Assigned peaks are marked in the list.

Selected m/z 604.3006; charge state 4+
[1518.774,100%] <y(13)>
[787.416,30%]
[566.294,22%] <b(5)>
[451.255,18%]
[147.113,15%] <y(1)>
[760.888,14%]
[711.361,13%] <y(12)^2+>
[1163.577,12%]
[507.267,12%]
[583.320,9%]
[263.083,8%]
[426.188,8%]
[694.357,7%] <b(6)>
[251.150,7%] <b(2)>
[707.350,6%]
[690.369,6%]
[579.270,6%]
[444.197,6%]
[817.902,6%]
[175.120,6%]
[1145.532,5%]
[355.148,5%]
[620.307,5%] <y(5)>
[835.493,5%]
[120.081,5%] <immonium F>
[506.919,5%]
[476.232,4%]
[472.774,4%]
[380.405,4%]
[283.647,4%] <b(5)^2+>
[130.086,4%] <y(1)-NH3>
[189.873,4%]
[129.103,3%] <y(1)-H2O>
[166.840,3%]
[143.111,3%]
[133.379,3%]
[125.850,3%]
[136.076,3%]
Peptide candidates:
#1 HLLSDQSDPFNRSPLSMDQVK | strong
Modified residues: none
Chemical formula: C103H164N30O35S
Monoisotopic mass: 2413.1696 Da
Bonds covered: 7 of 20
Precursor neutral mass: 2413.173 Da
Order not shown by the fragments: H1-L2, L3-D5, S7-D8, F10-S16, M17-V20

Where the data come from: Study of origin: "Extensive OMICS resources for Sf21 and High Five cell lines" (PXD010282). Species listed for the study: Spodoptera frugiperda and Trichoplusia ni. Proteins were proteolysed with trypsin. Peaks come from MaxQuant's processed lists, in which most multiply charged fragments are given as 1+.